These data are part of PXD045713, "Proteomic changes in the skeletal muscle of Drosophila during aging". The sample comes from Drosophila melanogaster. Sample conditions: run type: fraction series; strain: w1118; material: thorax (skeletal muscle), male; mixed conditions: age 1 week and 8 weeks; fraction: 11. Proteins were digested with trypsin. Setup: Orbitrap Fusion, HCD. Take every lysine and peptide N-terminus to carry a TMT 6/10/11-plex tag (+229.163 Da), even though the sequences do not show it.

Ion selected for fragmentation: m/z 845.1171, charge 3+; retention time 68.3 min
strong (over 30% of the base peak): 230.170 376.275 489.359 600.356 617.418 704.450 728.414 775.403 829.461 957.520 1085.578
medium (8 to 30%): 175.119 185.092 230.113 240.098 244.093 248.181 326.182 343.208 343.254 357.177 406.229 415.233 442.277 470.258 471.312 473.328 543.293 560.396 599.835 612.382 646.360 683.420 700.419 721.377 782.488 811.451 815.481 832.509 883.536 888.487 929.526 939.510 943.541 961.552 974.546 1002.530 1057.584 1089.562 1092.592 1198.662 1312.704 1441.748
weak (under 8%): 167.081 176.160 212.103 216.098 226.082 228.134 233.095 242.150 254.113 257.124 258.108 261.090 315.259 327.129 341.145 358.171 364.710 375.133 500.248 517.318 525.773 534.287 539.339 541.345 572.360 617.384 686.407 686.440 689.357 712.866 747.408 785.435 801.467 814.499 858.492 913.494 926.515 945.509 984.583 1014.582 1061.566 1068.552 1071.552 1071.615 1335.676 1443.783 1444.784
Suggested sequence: LQEQTQQLNEMEQSGALK - 99%
Mods: only the fixed ones | Chemical formula: C101[13C]8H183N27[15N]2O37S | Mass error: +1.4 ppm | Cleavages seen: 17 of 17 | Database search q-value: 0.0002
Annotated peaks: 212.10 -> int QT-H2O, 216.10 -> int QS, 226.08 -> int NE-H2O, 228.13 -> int LN, 230.11 -> int QT, 230.17 -> cleaved tag, 233.10 -> int EM-CO, 240.10 -> int QE-H2O, 242.15 -> int QL, 244.09 -> int NE, 257.12 -> int QQ, 258.11 -> int QE, 261.09 -> int EM, 315.26 -> a1, 343.25 -> b1, 357.18 -> int LNE, 358.17 -> int QTQ, 375.13 -> int NEM, 376.28 -> y1, 471.31 -> b2, 489.36 -> y2, 560.40 -> y3, 572.36 -> a3, 600.36 -> b3, 617.42 -> y4, 686.44 -> y5-H2O, 700.42 -> a4, 704.45 -> y5, 728.41 -> b4, 801.47 -> a5, 811.45 -> b5-H2O, 814.50 -> y6-H2O, 815.48 -> y6-NH3, 829.46 -> b5, 832.51 -> y6, 929.53 -> a6, 939.51 -> b6-H2O, 943.54 -> y7-H2O, 957.52 -> b6, 961.55 -> y7, 1057.58 -> a7, 1068.55 -> b7-NH3, 1085.58 -> b7, 1092.59 -> y8, 1198.66 -> b8, 1312.70 -> b9, 1335.68 -> y10, 1441.75 -> b10